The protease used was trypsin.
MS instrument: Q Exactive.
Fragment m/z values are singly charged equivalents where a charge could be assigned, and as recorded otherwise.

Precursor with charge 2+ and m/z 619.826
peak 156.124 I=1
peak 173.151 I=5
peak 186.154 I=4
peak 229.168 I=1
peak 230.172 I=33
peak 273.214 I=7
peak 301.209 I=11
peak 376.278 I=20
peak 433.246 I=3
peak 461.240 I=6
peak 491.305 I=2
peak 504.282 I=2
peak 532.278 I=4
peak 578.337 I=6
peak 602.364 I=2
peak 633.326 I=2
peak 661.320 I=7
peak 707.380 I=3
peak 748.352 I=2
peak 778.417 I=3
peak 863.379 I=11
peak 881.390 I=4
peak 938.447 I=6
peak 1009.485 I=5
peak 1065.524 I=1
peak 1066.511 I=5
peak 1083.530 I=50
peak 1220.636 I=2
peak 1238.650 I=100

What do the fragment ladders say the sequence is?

The precursor, m/z 619.826 with charge state 2+, has neutral mass 1237.637 Da.

y fragments, read from the C-terminus, starting with one water and one proton (19.018):
y1 376.278: +357.260 = K(+229.16)
y2 491.305: +115.027 = D
y3 578.337: +87.032 = S
y4 707.380: +129.043 = E
y5 778.417: +71.037 = A
y6 938.447: +160.030 = C(+57.02)
From the final y ion to the full peptide (MH+): 300.20 = A with the terminal +229.16

Series: b; read from: N-terminus; start: a proton (1.007):
b1 301.209: +300.202 = A with the terminal +229.16
b2 461.240: +160.031 = C(+57.02)
b3 532.278: +71.038 = A
b4 661.320: +129.042 = E
b5 748.352: +87.032 = S
b6 863.379: +115.027 = D
MH+ minus water minus the last b ion: 357.26 = K(+229.16)

The matched peptide is (tmt)-AC(cam)AESDK(tmt), calculated mass 1237.638 Da.

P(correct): 0.99
Peak annotations: 230.17 [tag ion], 273.21 [a(1)], 301.21 [b(1)], 376.28 [y(1)], 433.25 [a(2)], 461.24 [b(2)], 491.31 [y(2)], 504.28 [a(3)], 532.28 [b(3)], 578.34 [y(3)], 633.33 [a(4)], 661.32 [b(4)], 707.38 [y(4)], 748.35 [b(5)], 778.42 [y(5)], 863.38 [b(6)], 938.45 [y(6)], 1238.65 [precursor]